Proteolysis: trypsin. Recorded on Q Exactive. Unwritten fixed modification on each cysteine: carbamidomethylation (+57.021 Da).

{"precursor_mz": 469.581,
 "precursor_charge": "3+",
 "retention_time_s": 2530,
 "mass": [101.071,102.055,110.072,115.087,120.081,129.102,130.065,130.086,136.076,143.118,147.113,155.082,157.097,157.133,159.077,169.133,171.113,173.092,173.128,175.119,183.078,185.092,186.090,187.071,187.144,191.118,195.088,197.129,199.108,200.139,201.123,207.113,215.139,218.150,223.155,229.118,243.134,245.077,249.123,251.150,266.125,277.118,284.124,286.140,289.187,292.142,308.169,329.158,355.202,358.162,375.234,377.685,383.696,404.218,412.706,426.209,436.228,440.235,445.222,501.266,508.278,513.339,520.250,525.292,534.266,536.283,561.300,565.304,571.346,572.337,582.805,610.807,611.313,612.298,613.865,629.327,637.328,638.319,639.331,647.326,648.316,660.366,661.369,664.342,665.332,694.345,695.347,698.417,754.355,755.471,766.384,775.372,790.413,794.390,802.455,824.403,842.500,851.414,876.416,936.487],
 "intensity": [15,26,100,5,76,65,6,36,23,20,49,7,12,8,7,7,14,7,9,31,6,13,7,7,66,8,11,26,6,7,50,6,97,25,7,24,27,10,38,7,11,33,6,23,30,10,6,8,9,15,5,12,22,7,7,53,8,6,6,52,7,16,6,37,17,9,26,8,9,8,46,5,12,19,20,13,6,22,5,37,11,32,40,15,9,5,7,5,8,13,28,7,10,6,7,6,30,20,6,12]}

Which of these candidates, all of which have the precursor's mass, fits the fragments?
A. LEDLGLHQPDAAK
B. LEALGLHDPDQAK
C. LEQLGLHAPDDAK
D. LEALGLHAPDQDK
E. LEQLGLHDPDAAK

It's A: LEDLGLHQPDAAK. Counting the matched b and y ions gives 15 for A, 5 for B, 5 for C, 4 for D and 8 for E.

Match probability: 0.99
Assigned peaks: 147.113 (y1), 218.150 (y2), 289.187 (y3), 404.218 (y4), 501.266 (y5), 629.327 (y6), 766.384 (y7), 383.696 (y7(2+)), 440.235 (y8(2+)), 936.487 (y9), 525.292 (y10(2+)), 582.805 (y11(2+)), 647.326 (y12(2+)), 243.134 (b2), 358.162 (b3), 129.102 (y1-18), 130.086 (y1-17), 200.139 (y2-18), 201.123 (y2-17), 611.313 (y6-18), 612.298 (y6-17), 638.319 (y12-18(2+)), 445.222 (b8-17(2+)), 215.139 (a2), 284.124 (internal-PDA), 286.140 (internal-DLG), 308.169 (internal-GLH), 436.228 (internal-GLHQ), 101.071 (immonium Q), 102.055 (immonium E), 110.072 (immonium H)